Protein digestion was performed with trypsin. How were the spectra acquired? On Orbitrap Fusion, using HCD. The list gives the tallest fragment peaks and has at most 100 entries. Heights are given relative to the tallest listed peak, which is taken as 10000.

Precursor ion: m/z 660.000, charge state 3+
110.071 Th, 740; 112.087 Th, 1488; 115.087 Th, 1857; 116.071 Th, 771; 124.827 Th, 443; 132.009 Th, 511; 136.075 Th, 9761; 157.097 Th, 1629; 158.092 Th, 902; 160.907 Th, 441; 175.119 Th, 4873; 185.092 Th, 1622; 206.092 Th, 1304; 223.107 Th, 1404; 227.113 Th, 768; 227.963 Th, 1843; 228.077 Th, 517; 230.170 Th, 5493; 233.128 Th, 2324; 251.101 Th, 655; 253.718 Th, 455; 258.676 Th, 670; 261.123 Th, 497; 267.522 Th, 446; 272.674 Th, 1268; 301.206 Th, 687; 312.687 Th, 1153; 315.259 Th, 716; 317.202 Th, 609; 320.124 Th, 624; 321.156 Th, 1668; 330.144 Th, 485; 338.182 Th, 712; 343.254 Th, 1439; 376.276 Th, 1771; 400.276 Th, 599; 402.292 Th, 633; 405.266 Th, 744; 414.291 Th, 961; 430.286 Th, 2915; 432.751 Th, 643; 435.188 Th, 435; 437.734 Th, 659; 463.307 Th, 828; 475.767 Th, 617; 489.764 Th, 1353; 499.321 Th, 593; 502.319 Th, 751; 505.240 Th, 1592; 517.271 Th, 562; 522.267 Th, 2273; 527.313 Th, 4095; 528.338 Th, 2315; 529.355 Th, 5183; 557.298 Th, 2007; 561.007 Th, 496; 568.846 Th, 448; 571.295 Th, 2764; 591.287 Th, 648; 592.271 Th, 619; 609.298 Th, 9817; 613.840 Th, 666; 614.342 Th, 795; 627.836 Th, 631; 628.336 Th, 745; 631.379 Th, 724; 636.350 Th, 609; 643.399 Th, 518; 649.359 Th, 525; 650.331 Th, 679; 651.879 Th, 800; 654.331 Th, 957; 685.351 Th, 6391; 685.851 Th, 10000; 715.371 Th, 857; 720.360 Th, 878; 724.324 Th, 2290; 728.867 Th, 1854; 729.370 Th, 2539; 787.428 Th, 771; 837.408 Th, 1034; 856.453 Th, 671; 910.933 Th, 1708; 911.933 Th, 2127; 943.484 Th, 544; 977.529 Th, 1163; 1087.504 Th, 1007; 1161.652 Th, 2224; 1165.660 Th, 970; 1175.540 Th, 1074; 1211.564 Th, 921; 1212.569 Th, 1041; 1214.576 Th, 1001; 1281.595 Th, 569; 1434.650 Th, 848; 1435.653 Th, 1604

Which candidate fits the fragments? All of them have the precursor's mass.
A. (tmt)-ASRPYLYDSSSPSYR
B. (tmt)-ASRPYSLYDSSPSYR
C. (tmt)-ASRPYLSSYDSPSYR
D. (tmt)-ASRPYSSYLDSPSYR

(tmt)-ASRPYSSYLDSPSYR, choice D. b and y ions matched in the spectrum: 9 for A, 10 for B, 11 for C and 15 for D.

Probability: 0.99
Interpreted peaks:
112.087 imm. R-NH3
136.075 imm. Y
157.097 int(SP-CO)
158.092 y1-NH3
175.119 y1
185.092 int(SP)
223.107 int(YS-CO)
230.170 cleaved tag
233.128 int(PY-CO)
251.101 int(YS)
261.123 int(PY)
272.674 b3++
301.206 b1
312.687 b4-NH3++
321.156 y2-NH3
338.182 y2
435.188 int(PYSS)
437.734 b6-NH3++
489.764 b7++
505.240 y4-NH3
522.267 y4
527.313 b3-NH3
571.295 b8++
591.287 y5-H2O
592.271 y5-NH3
609.298 y5
627.836 b9++
628.336 b9++ isotope
654.331 parent-NH3+++
685.351 b10++
685.851 b10++ isotope
720.360 b11-NH3++
724.324 y6
728.867 b11++
729.370 b11++ isotope
787.428 b5-NH3
837.408 y7
1087.504 y9
1434.650 y12